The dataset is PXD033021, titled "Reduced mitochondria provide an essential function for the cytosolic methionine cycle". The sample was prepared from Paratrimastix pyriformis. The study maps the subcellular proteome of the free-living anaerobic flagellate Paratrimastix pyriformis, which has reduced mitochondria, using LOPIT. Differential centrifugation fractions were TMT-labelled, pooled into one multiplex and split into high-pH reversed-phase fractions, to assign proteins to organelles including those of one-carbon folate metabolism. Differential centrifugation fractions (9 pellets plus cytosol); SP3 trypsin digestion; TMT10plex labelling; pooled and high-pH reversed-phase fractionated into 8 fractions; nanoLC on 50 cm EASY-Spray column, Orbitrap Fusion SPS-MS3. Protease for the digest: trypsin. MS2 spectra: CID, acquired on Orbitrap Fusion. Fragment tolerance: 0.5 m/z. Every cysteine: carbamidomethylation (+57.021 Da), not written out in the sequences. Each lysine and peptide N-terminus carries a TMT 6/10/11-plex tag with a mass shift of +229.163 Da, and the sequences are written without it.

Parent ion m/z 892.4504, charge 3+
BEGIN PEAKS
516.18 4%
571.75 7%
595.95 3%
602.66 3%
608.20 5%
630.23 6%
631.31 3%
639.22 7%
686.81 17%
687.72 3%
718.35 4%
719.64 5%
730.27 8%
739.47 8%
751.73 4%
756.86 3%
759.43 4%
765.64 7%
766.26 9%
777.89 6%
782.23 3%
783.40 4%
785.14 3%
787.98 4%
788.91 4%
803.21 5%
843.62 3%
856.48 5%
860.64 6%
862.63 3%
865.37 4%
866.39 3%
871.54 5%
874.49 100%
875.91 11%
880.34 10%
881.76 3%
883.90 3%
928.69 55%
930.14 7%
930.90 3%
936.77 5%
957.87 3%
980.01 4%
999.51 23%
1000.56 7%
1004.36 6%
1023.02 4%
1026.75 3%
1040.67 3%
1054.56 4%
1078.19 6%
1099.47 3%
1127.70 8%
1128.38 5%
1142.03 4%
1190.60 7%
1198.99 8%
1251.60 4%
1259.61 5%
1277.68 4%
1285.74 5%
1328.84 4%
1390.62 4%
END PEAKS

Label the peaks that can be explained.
{"b11-H2O²⁺": 686.81, "y6": 718.35, "b12²⁺": 739.47, "b13-H2O²⁺": 766.26, "b7-H2O": 871.54, "b15²⁺": 874.49, "y8": 928.69, "y9": 999.51, "y9 13C": 1000.56, "y10": 1127.70, "b9": 1190.60, "y11": 1198.99, "b10-H2O": 1259.61, "b10": 1277.68, "y12": 1285.74, "b11": 1390.62}

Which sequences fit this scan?
  VESADSADWSLSAQAPLSDLDLR - confident, 99%